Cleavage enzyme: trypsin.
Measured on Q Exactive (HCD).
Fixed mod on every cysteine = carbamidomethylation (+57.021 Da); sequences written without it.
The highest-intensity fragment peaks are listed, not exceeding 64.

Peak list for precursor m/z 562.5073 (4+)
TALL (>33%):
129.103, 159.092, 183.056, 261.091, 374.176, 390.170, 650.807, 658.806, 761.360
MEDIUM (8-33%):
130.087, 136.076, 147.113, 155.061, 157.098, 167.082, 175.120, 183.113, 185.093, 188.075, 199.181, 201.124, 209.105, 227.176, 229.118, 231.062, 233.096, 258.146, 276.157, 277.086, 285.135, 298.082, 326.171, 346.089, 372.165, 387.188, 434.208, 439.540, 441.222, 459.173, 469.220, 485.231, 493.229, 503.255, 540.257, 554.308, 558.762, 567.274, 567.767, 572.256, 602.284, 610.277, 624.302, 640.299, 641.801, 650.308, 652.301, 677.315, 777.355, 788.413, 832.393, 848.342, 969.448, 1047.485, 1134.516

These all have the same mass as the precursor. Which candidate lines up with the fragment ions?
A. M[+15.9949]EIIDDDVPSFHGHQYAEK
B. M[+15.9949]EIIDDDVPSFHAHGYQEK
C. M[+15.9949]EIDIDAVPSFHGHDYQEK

Answer: B
b and y ion matches: 13 for A, 16 for B and 5 for C.

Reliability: very high
Peak assignments: y1-H2O 129.103; y1-NH3 130.087; imm(Y) 136.076; y1 147.113; y2-H2O 258.146; y2 276.157; b2 277.086; b3-CH4SO 326.171; int DDD 346.089; b3-H2O 372.165; y3-NH3 387.188; b3 390.170; y11+++ 434.208; int IDDD 459.173; int PSFH 469.220; y8++ 485.231; int FHAH 493.229; b4 503.255; int PSFHA 540.257; y9++ 558.762; y4 567.274; y10++ 602.284; y5 624.302; y11-H2O++ 641.801; y11++ 650.807; int PSFHAH 677.315; y6 761.360; y7 832.393; b7 848.342; y8 969.448